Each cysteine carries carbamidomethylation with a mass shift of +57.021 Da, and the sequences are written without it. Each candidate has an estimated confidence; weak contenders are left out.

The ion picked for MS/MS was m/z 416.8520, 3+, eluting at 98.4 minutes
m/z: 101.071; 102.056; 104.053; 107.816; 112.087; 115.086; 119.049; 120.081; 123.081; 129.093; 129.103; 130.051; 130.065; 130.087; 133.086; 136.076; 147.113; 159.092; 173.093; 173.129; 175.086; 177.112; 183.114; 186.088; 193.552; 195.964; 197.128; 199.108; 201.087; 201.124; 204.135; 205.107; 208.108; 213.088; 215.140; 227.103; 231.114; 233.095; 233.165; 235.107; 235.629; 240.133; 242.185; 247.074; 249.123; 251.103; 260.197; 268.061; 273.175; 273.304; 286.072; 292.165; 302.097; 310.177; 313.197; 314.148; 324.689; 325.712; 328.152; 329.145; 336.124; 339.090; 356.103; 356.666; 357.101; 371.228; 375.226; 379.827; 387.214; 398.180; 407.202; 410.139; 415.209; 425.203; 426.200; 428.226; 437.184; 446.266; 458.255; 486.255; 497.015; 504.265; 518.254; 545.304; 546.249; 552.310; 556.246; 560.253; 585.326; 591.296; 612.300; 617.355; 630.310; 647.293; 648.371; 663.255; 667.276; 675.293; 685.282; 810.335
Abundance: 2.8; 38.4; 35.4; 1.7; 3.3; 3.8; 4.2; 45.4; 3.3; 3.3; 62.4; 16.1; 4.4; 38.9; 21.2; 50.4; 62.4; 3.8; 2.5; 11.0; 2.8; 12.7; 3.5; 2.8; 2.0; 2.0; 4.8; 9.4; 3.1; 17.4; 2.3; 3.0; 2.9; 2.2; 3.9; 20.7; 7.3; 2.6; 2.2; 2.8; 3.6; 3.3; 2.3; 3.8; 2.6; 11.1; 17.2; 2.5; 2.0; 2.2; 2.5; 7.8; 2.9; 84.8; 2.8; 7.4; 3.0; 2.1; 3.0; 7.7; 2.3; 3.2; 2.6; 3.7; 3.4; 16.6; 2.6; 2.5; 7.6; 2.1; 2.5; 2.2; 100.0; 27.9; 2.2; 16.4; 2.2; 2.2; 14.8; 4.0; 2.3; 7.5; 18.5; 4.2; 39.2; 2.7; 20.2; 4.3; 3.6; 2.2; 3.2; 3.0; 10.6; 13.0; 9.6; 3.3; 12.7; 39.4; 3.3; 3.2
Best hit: EFRMEMDYK
Match probability: 99%
Alternative assignments: none
Molecular formula: C54H81N13O17S2; Monoisotopic mass: 1247.5315 Da; Precursor mass error: +2.2 ppm; Intensity explained: 61%; Backbone bonds with an ion: 6 of 8; Organism: Homo sapiens; Residues whose order the peaks leave open: F2-M4
What each peak is: 102.056: a1, 104.053: imm(M), 112.087: imm(R-NH3), 120.081: imm(F), 129.103: y1-H2O, 130.087: y1-NH3, 136.076: imm(Y), 147.113: y1, 208.108: b3-H2O 2+, 247.074: int. MD, 249.123: a2, 292.165: y2-H2O, 310.177: y2, 410.139: int. MDY, 415.209: b3-H2O, 425.203: y3, 546.249: b4-H2O, 556.246: y4, 560.253: y8 2+, 667.276: y5-H2O, 675.293: b5-H2O, 685.282: y5

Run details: Sample origin: Homo sapiens. Conditions of this sample: material: colorectal tissue, microdissected cells (FFPE); clinical group: adenoma. Enzyme used for proteolysis: trypsin. Fragmentation used: HCD.